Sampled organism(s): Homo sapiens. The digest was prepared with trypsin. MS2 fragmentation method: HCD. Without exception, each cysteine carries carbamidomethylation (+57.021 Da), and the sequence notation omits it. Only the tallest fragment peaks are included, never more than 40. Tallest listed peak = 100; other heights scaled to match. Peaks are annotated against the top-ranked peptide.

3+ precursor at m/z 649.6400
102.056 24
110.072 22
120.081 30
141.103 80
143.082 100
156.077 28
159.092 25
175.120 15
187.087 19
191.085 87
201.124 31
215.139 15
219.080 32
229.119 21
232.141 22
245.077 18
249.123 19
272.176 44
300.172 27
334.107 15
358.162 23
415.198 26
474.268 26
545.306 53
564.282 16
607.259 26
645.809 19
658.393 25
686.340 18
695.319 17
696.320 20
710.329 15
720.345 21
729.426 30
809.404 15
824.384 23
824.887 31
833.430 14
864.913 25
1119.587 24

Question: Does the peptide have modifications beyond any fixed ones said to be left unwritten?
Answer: Yes. Modification list: deamidation on N6.

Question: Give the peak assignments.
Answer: immonium E (102.056); immonium H (110.072); immonium F (120.081); y1 (175.120); a2 (191.085); b2 (219.080); y2 (232.141); b3 (334.107); int DEL (358.162); y4 (474.268); y5 (545.306); y6 (658.393); y12++ (686.340); y7 (729.426); y15++ (864.913); y10 (1119.587)

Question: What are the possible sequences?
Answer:
1. SMDELN[+0.9840]HDFQALALEGR: 90%
2. SMDELNHDFQ[+0.9840]ALALEGR: 5%
Same sequence; the site is what is uncertain.

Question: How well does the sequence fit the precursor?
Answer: m/z calculated: 649.6353. Resulting error: +7.3 ppm.

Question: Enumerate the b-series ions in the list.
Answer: b2 and b3.

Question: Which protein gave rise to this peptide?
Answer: Pumilio homolog 1 (PUM1, Q14671), residues 124 to 140.

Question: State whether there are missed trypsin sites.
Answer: No, none.